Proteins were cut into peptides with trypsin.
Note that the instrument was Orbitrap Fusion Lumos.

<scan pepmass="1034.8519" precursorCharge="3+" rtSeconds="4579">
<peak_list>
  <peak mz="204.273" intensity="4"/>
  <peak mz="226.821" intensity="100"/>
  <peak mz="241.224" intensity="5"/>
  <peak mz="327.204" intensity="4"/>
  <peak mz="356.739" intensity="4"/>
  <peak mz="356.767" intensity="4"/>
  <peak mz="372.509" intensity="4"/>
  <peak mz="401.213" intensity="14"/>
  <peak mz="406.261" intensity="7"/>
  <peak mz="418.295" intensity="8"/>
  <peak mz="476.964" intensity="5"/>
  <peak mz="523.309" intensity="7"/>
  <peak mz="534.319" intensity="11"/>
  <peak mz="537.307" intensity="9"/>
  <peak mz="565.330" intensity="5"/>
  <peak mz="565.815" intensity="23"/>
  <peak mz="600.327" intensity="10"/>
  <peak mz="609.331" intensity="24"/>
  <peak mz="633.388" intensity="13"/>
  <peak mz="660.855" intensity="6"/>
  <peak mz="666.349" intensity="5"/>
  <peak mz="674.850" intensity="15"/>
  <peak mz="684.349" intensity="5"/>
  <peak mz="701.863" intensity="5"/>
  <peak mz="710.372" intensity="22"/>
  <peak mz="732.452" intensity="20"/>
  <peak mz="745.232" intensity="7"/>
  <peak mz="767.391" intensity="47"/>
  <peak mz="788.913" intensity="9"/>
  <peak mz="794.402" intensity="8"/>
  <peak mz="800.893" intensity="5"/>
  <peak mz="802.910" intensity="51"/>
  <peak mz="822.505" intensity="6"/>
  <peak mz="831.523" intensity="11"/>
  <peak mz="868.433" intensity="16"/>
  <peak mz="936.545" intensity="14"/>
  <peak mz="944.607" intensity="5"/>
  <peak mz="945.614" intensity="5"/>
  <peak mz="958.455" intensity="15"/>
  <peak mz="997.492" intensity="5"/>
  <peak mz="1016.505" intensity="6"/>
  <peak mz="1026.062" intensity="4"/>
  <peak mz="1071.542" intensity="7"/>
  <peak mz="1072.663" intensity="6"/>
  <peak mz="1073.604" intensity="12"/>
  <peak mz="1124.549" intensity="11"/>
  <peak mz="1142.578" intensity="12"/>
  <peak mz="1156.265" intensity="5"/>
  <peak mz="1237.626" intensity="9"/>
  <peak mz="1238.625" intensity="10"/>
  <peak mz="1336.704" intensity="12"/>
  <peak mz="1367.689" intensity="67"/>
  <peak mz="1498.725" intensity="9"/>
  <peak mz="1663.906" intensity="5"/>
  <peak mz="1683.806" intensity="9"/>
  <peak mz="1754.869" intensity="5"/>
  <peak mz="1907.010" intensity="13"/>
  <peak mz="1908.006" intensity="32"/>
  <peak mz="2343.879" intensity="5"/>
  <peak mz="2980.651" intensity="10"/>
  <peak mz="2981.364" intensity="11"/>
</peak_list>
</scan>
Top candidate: [+304.2071]-LLGSFNHGSMANAMPQALGAQATEPER (99%)
Elemental formula: C126[13C]7H213N37[15N]2O42S2
Monoisotopic mass: 3101.5347 Da
Precursor mass error: -0.3 ppm
Intensity explained: 51%
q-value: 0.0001
Order not shown by the fragments: L2-F5, P15-Q16, G19-E24, P25-R27
Identified fragments: [(401.213, "y3"), (418.295, "b1"), (537.307, "b7^2"), (565.815, "b8^2"), (600.327, "b9-H2O^2"), (609.331, "b9^2"), (674.850, "b10^2"), (684.349, "y13^2"), (701.863, "b11-NH3^2"), (710.372, "b11^2"), (767.391, "b12^2"), (794.402, "b13-NH3^2"), (802.910, "b13^2"), (822.505, "b5"), (868.433, "b14^2"), (936.545, "b6"), (958.455, "y9"), (1016.505, "b17^2"), (1071.542, "y10"), (1073.604, "b7"), (1142.578, "y11"), (1367.689, "y13"), (1498.725, "y14"), (1683.806, "y16")]
Apparently also in the isolation window: [+304.2071]-TQVVVLGAGPAGYSAAFR/2 at m/z 1034.58, with b2 534.319, b3 633.388, b4 732.452, b5 831.523, b6 944.607, b8 1072.663, y12 1124.549, y13 1237.626, y14 1336.704